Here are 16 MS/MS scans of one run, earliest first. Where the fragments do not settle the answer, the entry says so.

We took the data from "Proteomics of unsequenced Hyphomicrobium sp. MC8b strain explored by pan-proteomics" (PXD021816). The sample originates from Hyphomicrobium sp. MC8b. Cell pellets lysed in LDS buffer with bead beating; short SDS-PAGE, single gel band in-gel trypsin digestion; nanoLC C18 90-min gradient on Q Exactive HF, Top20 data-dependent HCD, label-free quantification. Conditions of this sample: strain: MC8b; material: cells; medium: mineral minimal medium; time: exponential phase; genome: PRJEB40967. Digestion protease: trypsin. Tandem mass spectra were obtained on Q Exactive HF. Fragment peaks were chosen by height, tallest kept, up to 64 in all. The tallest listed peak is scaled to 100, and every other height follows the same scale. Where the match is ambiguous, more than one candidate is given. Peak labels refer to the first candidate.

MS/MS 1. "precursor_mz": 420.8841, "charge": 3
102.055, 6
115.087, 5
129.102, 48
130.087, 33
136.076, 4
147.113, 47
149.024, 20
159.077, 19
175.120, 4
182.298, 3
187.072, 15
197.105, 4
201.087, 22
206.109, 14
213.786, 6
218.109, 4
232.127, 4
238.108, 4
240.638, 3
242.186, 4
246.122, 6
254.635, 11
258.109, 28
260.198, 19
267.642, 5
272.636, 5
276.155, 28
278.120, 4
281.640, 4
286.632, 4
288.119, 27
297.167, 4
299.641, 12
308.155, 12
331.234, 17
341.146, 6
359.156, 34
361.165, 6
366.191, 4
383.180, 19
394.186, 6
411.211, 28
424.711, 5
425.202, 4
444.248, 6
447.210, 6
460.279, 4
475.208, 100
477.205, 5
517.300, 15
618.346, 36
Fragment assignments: 147.11 -> y1; 260.20 -> y2; 331.23 -> y3; 460.28 -> y4; 517.30 -> y5; 618.35 -> y6; 361.17 -> b3; 475.21 -> b4; 238.11 -> b4(2+); 286.63 -> b5(2+); 129.10 -> y1-18; 130.09 -> y1-17; 242.19 -> y2-18; 297.17 -> b3-64; 411.21 -> b4-64; 278.12 -> b5-17(2+); 447.21 -> a4; 258.11 -> int GEA; 288.12 -> int TGE; 359.16 -> int ATGE; 102.06 -> immonium E
Proposed peptide: M(+15.99)GRNPATGEAIK
Certainty: very strong, 99%
Bond coverage: 9 of 11
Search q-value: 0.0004

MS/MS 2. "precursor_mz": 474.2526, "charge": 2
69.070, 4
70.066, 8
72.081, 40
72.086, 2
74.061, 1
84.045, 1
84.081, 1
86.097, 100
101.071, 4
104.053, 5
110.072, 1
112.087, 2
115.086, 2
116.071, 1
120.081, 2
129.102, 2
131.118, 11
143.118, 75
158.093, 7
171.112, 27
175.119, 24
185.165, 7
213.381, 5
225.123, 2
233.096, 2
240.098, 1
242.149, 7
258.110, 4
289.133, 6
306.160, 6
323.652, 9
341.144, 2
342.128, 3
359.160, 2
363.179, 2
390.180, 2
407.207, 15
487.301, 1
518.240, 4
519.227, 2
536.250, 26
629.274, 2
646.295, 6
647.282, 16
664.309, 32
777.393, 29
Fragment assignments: 175.12 -> y1; 306.16 -> y2; 407.21 -> y3; 536.25 -> y4; 664.31 -> y5; 777.39 -> y6; 171.11 -> b2; 158.09 -> y1-17; 289.13 -> y2-17; 390.18 -> y3-17; 518.24 -> y4-18; 519.23 -> y4-17; 646.30 -> y5-18; 647.28 -> y5-17; 323.65 -> y5-18(2+); 143.12 -> a2; 233.10 -> int TM; 240.10 -> int QE-18; 242.15 -> int IQ; 258.11 -> int QE; 72.08 -> immonium V; 74.06 -> immonium T; 84.05 -> immonium E-18; 86.10 -> immonium L/I; 101.07 -> immonium Q; 104.05 -> immonium M; 112.09 -> immonium R-17
Proposed peptide: AVIQETMR
Certainty: very strong, 99%
Bond coverage: 6 of 7
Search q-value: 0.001

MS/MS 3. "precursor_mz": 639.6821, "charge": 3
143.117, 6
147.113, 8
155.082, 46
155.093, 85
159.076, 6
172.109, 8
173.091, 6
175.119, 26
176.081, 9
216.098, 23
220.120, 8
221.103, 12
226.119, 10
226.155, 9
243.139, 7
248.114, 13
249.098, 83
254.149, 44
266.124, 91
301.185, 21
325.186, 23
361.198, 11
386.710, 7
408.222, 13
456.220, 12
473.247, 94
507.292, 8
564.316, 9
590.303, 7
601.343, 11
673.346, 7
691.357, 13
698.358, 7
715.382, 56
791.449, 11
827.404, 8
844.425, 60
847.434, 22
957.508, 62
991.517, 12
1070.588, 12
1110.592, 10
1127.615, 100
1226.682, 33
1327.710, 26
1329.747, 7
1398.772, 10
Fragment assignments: 175.12 -> y1; 473.25 -> y4; 601.34 -> y5; 715.38 -> y6; 844.43 -> y7; 957.51 -> y8; 1070.59 -> y9; 1127.62 -> y10; 564.32 -> y10(2+); 1226.68 -> y11; 1327.71 -> y12; 1398.77 -> y13; 266.12 -> b2; 590.30 -> b6; 691.36 -> b7; 847.43 -> b9; 456.22 -> y4-17; 698.36 -> y6-17; 827.40 -> y7-17; 1110.59 -> y10-17; 248.11 -> b2-18; 249.10 -> b2-17; 673.35 -> b7-18; 386.71 -> b8-18(2+); 155.08 -> int PG; 173.09 -> int AT; 226.12 -> int QP; 226.16 -> int KP; 254.15 -> int PGV; 325.19 -> int PGVA
Proposed peptide: HQPGVATVGLIENKPNSR
Certainty: very strong, 99%
Bond coverage: 12 of 17
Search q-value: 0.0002
Protein: N-carbamoyl-L-amino-acid hydrolase (SAMN04488557_2305, A0A1I7NIA1)

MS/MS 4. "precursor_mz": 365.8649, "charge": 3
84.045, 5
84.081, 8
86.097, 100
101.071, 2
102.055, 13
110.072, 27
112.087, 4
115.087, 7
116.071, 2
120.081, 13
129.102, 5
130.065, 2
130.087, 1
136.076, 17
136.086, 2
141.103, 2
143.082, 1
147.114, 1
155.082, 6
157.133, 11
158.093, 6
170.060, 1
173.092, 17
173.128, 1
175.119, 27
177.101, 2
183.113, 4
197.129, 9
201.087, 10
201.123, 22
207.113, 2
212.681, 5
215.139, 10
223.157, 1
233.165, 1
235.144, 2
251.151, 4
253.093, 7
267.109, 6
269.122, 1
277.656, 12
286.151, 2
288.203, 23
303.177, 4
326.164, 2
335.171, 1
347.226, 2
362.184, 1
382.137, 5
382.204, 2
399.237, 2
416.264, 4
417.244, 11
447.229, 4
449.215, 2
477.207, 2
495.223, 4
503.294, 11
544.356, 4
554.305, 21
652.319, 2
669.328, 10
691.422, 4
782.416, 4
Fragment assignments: 175.12 -> y1; 288.20 -> y2; 417.24 -> y3; 554.31 -> y4; 277.66 -> y4(2+); 669.33 -> y5; 335.17 -> y5(2+); 782.42 -> y6; 158.09 -> y1-17; 399.24 -> y3-18; 326.16 -> y5-18(2+); 447.23 -> y7-18(2+); 157.13 -> a2; 173.09 -> int AE-28; 201.09 -> int AE; 253.09 -> int DH; 267.11 -> int HE; 382.14 -> int DHE; 495.22 -> int ELDH; 84.05 -> immonium E-18; 86.10 -> immonium L/I; 102.06 -> immonium E; 110.07 -> immonium H; 112.09 -> immonium R-17
Proposed peptide: LAELDHEIR
Certainty: very strong, 99%
Bond coverage: 6 of 8
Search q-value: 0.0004

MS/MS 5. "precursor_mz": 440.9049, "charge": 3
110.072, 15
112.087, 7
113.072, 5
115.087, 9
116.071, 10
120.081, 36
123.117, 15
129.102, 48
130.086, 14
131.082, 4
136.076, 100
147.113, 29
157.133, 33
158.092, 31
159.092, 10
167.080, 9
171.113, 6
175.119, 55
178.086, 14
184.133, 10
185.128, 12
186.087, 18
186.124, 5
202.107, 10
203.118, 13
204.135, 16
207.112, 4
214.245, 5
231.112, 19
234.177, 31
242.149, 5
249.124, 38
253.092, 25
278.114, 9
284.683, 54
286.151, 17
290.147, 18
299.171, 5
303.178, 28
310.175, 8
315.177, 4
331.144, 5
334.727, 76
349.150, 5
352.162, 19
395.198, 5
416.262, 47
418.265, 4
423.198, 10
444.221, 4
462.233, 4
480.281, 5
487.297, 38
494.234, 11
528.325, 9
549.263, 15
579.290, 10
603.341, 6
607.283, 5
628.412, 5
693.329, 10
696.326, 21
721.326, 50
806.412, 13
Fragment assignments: 175.12 -> y1; 303.18 -> y3; 416.26 -> y4; 487.30 -> y5; 315.18 -> b3; 158.09 -> b3(2+); 444.22 -> b4; 607.28 -> b5; 721.33 -> b6; 286.15 -> y3-17; 352.16 -> b6-18(2+); 131.08 -> a2; 579.29 -> a5; 693.33 -> a6; 242.15 -> int ALG; 299.17 -> int NIA; 462.23 -> int YNIA; 112.09 -> immonium R-17; 136.08 -> immonium Y
Proposed peptide: GTREYNIALGAR
Certainty: very strong, 99%
Bond coverage: 8 of 11
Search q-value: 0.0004

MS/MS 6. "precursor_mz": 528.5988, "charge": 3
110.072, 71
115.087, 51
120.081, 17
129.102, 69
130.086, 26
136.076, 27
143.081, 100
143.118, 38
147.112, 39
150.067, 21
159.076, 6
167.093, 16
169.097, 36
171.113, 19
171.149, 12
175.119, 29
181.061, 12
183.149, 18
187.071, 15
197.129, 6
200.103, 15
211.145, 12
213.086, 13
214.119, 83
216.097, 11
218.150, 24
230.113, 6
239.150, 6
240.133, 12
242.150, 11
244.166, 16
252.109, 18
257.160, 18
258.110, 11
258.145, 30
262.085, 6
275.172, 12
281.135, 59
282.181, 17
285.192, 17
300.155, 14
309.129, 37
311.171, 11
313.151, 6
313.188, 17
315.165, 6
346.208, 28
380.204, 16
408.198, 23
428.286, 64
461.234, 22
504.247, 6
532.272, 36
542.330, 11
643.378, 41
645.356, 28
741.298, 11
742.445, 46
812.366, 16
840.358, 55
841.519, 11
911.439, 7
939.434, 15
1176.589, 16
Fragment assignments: 147.11 -> y1; 275.17 -> y2; 346.21 -> y3; 461.23 -> y4; 532.27 -> y5; 645.36 -> y6; 1176.59 -> y11; 214.12 -> b3; 408.20 -> b5; 840.36 -> b9; 939.43 -> b10; 130.09 -> y1-17; 257.16 -> y2-18; 258.15 -> y2-17; 129.10 -> a2; 380.20 -> a5; 812.37 -> a9; 911.44 -> a10; 252.11 -> int GGH; 258.11 -> int ADA; 300.16 -> int LAD; 309.13 -> int GGGH; 110.07 -> immonium H; 136.08 -> immonium Y
Proposed peptide: VGGGHPDYGVLADAQK
Certainty: very strong, 99%
Bond coverage: 9 of 15
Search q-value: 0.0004
Protein: Beta-methylmalyl-CoA/L-malyl-CoA lyase (SAMN04488557_3705, A0A1I7NV08)

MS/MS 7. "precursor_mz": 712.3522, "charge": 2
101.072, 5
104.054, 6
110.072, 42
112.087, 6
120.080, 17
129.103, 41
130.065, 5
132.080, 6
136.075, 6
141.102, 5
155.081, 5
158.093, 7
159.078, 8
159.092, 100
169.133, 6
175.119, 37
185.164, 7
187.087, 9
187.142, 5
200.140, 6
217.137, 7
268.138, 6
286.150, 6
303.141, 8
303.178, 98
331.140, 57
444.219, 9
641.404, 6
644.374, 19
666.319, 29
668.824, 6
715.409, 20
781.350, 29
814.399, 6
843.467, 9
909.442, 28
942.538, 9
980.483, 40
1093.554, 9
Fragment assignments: 175.12 -> y1; 303.18 -> y2; 666.32 -> y5; 781.35 -> y6; 909.44 -> y7; 980.48 -> y8; 1093.55 -> y9; 668.82 -> y11(2+); 331.14 -> b3; 444.22 -> b4; 158.09 -> y1-17; 286.15 -> y2-17; 303.14 -> a3; 200.14 -> int AK; 101.07 -> immonium Q; 112.09 -> immonium R-17; 120.08 -> immonium F; 159.09 -> immonium W
Proposed peptide: SGWLAKDTFDQR
Certainty: very strong, 99%
Bond coverage: 8 of 11
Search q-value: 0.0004
Protein: Membrane fusion protein, multidrug efflux system (SAMN04488557_3195, A0A1I7NSA7)

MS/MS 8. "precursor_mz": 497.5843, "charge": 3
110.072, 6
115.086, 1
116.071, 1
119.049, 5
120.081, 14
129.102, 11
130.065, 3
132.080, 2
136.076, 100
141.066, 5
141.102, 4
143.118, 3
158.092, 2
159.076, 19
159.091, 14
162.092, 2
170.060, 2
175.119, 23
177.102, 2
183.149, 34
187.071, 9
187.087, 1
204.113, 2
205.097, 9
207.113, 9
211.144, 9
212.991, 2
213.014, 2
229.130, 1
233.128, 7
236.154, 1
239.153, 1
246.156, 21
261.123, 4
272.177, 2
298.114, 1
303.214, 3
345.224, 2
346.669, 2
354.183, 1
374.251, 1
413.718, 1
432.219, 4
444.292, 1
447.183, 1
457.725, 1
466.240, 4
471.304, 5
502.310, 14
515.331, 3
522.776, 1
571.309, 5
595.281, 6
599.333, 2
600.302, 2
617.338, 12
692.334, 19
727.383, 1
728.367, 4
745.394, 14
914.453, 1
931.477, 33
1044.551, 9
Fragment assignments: 175.12 -> y1; 303.21 -> y2; 502.31 -> y4; 617.34 -> y5; 745.39 -> y6; 931.48 -> y7; 466.24 -> y7(2+); 1044.55 -> y8; 522.78 -> y8(2+); 571.31 -> y9(2+); 187.07 -> b2; 447.18 -> b4; 158.09 -> y1-17; 599.33 -> y5-18; 600.30 -> y5-17; 727.38 -> y6-18; 728.37 -> y6-17; 914.45 -> y7-17; 457.73 -> y7-17(2+); 159.08 -> a2; 183.15 -> int PI-28; 211.14 -> int PI; 233.13 -> int YP-28; 261.12 -> int YP; 136.08 -> immonium Y; 159.09 -> immonium W
Proposed peptide: DAYPIWQDAQKR
Certainty: very strong, 99%
Bond coverage: 9 of 11
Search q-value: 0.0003
Protein: MarR family transcriptional regulator (HYPDE_30283, N0BB21)

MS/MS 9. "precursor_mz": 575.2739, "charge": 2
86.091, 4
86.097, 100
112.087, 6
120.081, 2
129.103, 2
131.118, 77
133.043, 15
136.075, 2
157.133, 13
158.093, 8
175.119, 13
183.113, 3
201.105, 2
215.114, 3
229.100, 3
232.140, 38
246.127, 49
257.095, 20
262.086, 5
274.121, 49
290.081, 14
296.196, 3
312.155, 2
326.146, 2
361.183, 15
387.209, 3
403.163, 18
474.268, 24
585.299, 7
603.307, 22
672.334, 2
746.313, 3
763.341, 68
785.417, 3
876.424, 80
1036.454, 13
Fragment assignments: 175.12 -> y1; 232.14 -> y2; 361.18 -> y3; 474.27 -> y4; 603.31 -> y5; 763.34 -> y6; 876.42 -> y7; 1036.45 -> y8; 274.12 -> b2; 387.21 -> b3; 158.09 -> y1-17; 215.11 -> y2-17; 585.30 -> y5-18; 746.31 -> y6-17; 246.13 -> a2; 262.09 -> int C(+57.02)E-28; 290.08 -> int C(+57.02)E; 403.16 -> int LC(+57.02)E; 86.10 -> immonium L/I; 112.09 -> immonium R-17; 133.04 -> immonium C(cam)
Proposed peptide: LC(+57.02)LC(+57.02)EIEGR
Certainty: very strong, 99%
Bond coverage: 8 of 8
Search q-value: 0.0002

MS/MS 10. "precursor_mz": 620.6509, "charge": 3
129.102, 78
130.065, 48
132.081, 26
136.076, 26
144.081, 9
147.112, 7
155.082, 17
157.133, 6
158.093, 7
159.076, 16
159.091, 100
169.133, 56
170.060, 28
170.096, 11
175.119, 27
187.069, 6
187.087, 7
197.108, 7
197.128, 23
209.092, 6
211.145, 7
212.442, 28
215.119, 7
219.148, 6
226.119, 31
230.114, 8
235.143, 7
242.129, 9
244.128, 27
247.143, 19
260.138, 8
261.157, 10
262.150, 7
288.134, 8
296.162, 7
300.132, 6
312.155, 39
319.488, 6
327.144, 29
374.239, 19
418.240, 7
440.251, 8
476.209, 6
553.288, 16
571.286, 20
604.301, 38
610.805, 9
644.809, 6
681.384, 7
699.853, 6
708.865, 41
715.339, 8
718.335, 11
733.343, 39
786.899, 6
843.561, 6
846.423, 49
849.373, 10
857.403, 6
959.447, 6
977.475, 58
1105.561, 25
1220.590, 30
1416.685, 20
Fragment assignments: 147.11 -> y1; 418.24 -> y3; 604.30 -> y5; 733.34 -> y6; 846.42 -> y7; 977.48 -> y8; 1105.56 -> y9; 553.29 -> y9(2+); 1220.59 -> y10; 610.81 -> y10(2+); 708.87 -> y12(2+); 786.90 -> y14(2+); 288.13 -> b2; 857.40 -> b15(2+); 129.10 -> y1-18; 244.13 -> y2-18; 715.34 -> y6-18; 959.45 -> y8-18; 699.85 -> y12-18(2+); 327.14 -> b3-18; 260.14 -> a2; 159.08 -> int TG; 169.13 -> int VP-28; 187.07 -> int EG; 197.13 -> int VP; 312.16 -> int PVD; 440.25 -> int PVDK; 571.29 -> int PVDKM; 159.09 -> immonium W
Proposed peptide: WTGVPVDKMLEGERDK
Certainty: very strong, 99%
Bond coverage: 10 of 15
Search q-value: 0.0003
Protein: Chaperone protein ClpB (clpB, N0BHX2)

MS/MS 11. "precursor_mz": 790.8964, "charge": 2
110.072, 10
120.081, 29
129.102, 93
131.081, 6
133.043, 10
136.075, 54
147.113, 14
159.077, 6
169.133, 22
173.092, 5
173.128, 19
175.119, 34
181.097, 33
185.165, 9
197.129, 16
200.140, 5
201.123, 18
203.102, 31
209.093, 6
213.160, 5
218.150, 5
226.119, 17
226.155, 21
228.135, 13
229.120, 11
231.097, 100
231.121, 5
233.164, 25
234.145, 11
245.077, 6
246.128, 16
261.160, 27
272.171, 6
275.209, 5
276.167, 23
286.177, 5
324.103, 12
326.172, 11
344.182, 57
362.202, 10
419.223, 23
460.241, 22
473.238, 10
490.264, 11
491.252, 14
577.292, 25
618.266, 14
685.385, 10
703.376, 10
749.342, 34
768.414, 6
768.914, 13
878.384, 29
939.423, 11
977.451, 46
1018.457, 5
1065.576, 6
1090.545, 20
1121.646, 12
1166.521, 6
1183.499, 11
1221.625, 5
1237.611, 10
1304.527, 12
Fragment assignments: 147.11 -> y1; 218.15 -> y2; 362.20 -> y4; 419.22 -> y5; 490.26 -> y6; 577.29 -> y7; 749.34 -> y9; 878.38 -> y10; 977.45 -> y11; 1090.55 -> y12; 1237.61 -> y13; 231.10 -> b2; 344.18 -> b3; 491.25 -> b4; 129.10 -> y1-18; 200.14 -> y2-18; 201.12 -> y2-17; 326.17 -> b3-18; 473.24 -> b4-18; 685.39 -> b6-18; 203.10 -> a2; 131.08 -> int SA-28; 159.08 -> int SA; 185.17 -> int IV-28; 213.16 -> int IV; 229.12 -> int VE; 233.16 -> int LF-28; 261.16 -> int LF; 120.08 -> immonium F
Proposed peptide: TELFIVEGDSAGGSAK
Certainty: weak, 50%
Alternatives: TEIFIVEGDSAGGSAK [weak, 50%]

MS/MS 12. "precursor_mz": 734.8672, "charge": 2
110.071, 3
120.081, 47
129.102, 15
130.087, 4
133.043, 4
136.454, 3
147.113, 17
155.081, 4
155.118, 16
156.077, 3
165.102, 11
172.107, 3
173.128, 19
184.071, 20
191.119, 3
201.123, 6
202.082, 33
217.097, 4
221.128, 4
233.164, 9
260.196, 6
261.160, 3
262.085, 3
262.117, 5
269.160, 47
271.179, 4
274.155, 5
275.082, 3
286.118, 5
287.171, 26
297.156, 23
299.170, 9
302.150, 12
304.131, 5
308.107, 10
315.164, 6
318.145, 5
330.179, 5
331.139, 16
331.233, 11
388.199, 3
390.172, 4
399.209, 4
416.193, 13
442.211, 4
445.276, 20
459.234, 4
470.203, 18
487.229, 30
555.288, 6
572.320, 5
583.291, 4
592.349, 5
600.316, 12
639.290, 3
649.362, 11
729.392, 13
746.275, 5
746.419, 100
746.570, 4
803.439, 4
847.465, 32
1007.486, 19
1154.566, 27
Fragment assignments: 147.11 -> y1; 260.20 -> y2; 331.23 -> y3; 445.28 -> y4; 592.35 -> y5; 649.36 -> y6; 746.42 -> y7; 847.47 -> y8; 1007.49 -> y9; 1154.57 -> y10; 202.08 -> b3; 315.16 -> b4; 129.10 -> y1-18; 130.09 -> y1-17; 729.39 -> y7-17; 184.07 -> b3-18; 297.16 -> b4-18; 287.17 -> a4; 155.08 -> int PG; 173.13 -> int SI-28; 201.12 -> int SI; 233.16 -> int IF-28; 261.16 -> int IF; 262.09 -> int C(+57.02)T; 262.12 -> int FN; 299.17 -> int NAL; 302.15 -> int PGF; 308.11 -> int FC(+57.02); 416.19 -> int PGFN; 487.23 -> int PGFNA; 600.32 -> int PGFNAL; 120.08 -> immonium F; 133.04 -> immonium C(cam)
Proposed peptide: GGSIFC(+57.02)TPGFNALK
Certainty: very strong, 99%
Bond coverage: 11 of 13
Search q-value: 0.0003
Protein: Acyl-CoA synthetase (AMP-forming)/AMP-acid ligase II (SAMN04488557_3637, A0A1I7NUF7)

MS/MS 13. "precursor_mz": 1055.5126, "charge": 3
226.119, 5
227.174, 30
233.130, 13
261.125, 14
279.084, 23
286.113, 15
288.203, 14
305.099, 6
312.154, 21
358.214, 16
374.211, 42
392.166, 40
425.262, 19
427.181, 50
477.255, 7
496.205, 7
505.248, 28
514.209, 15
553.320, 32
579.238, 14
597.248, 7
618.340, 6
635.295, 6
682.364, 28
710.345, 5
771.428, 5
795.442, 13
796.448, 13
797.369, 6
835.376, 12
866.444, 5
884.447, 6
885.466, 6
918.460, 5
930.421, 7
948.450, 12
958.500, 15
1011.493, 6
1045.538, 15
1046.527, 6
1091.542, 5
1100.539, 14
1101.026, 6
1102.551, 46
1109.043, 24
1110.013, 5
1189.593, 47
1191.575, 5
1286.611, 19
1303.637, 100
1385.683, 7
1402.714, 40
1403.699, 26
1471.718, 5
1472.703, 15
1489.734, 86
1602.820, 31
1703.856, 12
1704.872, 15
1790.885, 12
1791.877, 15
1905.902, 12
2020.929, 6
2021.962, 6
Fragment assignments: 288.20 -> y2; 425.26 -> y3; 553.32 -> y4; 682.36 -> y5; 795.44 -> y6; 958.50 -> y7; 1045.54 -> y8; 1102.55 -> y9; 1189.59 -> y10; 1303.64 -> y11; 1402.71 -> y12; 1489.73 -> y13; 1602.82 -> y14; 1703.86 -> y15; 1790.89 -> y16; 1905.90 -> y17; 2020.93 -> y18; 1109.04 -> y20(2+); 227.17 -> b2; 374.21 -> b3; 505.25 -> b4; 618.34 -> b5; 948.45 -> b9; 1286.61 -> y11-17; 1385.68 -> y12-17; 1471.72 -> y13-18; 1472.70 -> y13-17; 1100.54 -> y20-17(2+); 884.45 -> b9-64; 477.26 -> a4; 226.12 -> int GAP; 233.13 -> int LM(+15.99)-28; 261.13 -> int LM(+15.99); 279.08 -> int M(+15.99)M; 312.15 -> int PVD; 392.17 -> int LM(+15.99)M; 427.18 -> int PVDD; 514.21 -> int PVDDS; 796.45 -> y6+i; 1704.87 -> y15+i; 1791.88 -> y16+i
Proposed peptide: ILM(+15.99)MISDGAPVDDSTLSVNSGSYLEQHLR
Certainty: weak, 60%
Alternatives: ILMM(+15.99)ISDGAPVDDSTLSVNSGSYLEQHLR [weak, 40%]
Protein: Cobaltochelatase subunit CobT (HYPDE_39003, N0BH66)

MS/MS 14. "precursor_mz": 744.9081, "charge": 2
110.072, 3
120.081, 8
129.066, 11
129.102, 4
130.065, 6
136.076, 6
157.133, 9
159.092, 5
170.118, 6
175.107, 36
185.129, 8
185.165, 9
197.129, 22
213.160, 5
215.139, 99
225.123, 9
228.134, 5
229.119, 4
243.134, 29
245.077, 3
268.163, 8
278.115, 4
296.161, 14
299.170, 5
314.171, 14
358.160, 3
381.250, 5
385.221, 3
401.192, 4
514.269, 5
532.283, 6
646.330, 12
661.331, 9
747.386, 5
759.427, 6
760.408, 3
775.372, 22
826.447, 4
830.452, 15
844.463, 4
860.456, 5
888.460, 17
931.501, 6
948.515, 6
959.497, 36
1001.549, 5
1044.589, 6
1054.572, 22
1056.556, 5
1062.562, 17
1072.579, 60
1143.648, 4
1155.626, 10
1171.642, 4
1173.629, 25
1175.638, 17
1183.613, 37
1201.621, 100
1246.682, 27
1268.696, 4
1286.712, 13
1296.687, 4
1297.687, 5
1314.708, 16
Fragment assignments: 175.11 -> y2; 948.52 -> y8; 1062.56 -> y9; 1175.64 -> y10; 1246.68 -> y11; 243.13 -> b2; 314.17 -> b3; 844.46 -> b7; 1072.58 -> b9; 1201.62 -> b10; 1314.71 -> b11; 225.12 -> b2-18; 296.16 -> b3-18; 826.45 -> b7-18; 1054.57 -> b9-18; 1183.61 -> b10-18; 1296.69 -> b11-18; 1297.69 -> b11-17; 215.14 -> a2; 1044.59 -> a9; 1173.63 -> a10; 1286.71 -> a11; 157.13 -> int IA-28; 185.13 -> int IA; 185.17 -> int IV-28; 213.16 -> int IV; 228.13 -> int LN; 229.12 -> int LD; 245.08 -> int DE; 299.17 -> int ALN; 358.16 -> int LDE; 385.22 -> int RLD; 120.08 -> immonium F
Proposed peptide: EIALNFRLDEIVG
Certainty: very strong, 99%
Bond coverage: 8 of 12
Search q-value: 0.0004

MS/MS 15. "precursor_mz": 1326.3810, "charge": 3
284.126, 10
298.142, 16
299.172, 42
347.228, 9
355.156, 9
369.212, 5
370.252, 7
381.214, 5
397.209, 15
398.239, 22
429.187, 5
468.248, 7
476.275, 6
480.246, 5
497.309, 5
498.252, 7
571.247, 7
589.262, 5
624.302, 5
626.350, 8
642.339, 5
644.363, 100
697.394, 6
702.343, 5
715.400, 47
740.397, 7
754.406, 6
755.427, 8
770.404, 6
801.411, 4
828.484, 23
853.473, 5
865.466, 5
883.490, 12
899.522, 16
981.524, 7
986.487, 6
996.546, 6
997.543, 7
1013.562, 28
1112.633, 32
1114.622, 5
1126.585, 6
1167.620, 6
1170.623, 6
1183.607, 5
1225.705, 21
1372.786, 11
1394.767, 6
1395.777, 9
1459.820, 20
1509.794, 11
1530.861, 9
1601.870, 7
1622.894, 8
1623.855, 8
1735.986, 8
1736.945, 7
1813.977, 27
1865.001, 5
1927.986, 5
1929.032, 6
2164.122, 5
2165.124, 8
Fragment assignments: 347.23 -> y3; 476.28 -> y4; 644.36 -> y6; 715.40 -> y7; 828.48 -> y8; 899.52 -> y9; 1013.56 -> y10; 1112.63 -> y11; 1225.71 -> y12; 1372.79 -> y13; 1459.82 -> y14; 1530.86 -> y15; 1601.87 -> y16; 1813.98 -> y18; 1927.99 -> y19; 299.17 -> b3; 398.24 -> b4; 497.31 -> b5; 740.40 -> b7; 853.47 -> b8; 981.52 -> b9; 1167.62 -> b11; 1394.77 -> b13; 1509.79 -> b14; 1622.89 -> b15; 1735.99 -> b16; 2164.12 -> b19; 626.35 -> y6-18; 697.39 -> y7-18; 996.55 -> y10-17; 381.21 -> b4-17; 284.13 -> int PDA; 298.14 -> int PAE; 397.21 -> int PAEV; 429.19 -> int QWN; 589.26 -> int PDAASF; 997.54 -> y10-17+i; 1395.78 -> b13+i; 2165.12 -> b19+i
Proposed peptide: VQAVVNELQGEKVDIIQWNPDAASFIVNALAPAEVTK
Certainty: strong, 90%
Bond coverage: 26 of 36
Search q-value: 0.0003

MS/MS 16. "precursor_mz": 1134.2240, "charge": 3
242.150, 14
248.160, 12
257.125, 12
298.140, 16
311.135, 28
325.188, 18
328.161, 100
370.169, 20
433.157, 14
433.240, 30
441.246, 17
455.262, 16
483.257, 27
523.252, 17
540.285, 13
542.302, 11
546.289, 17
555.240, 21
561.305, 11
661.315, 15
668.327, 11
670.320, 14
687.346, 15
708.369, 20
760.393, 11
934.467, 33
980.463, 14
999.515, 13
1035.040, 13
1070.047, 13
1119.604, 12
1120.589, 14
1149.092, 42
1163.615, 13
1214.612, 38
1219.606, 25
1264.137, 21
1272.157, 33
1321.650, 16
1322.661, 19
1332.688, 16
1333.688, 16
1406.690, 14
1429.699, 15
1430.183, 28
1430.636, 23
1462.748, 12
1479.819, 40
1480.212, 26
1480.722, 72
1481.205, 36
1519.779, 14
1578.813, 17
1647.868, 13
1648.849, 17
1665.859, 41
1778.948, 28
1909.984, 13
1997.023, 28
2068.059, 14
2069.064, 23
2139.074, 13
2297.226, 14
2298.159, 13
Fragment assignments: 248.16 -> y2; 433.24 -> y4; 561.31 -> y5; 708.37 -> y6; 934.47 -> y8; 1219.61 -> y10; 1332.69 -> y11; 1578.81 -> y13; 1665.86 -> y14; 1778.95 -> y15; 1909.98 -> y16; 1997.02 -> y17; 2068.06 -> y18; 2139.07 -> y19; 1070.05 -> y19(2+); 1120.59 -> y20(2+); 1149.09 -> y21(2+); 1214.61 -> y22(2+); 1264.14 -> y23(2+); 1321.65 -> y24(2+); 1429.70 -> y26(2+); 1480.21 -> y27(2+); 328.16 -> b3; 441.25 -> b4; 542.30 -> b5; 523.25 -> y9-18(2+); 1462.75 -> y12-17; 1647.87 -> y14-18; 1648.85 -> y14-17; 311.14 -> b3-17; 242.15 -> int QI; 257.13 -> int QQ; 433.16 -> int TSED; 1333.69 -> y11+i; 1480.72 -> y27(2+)+i; 2069.06 -> y18+i
Proposed peptide: AQQITSEDVMGTAASMLSVFIREPEFQGQTK selected as M+1
Certainty: strong, 90%
Bond coverage: 22 of 30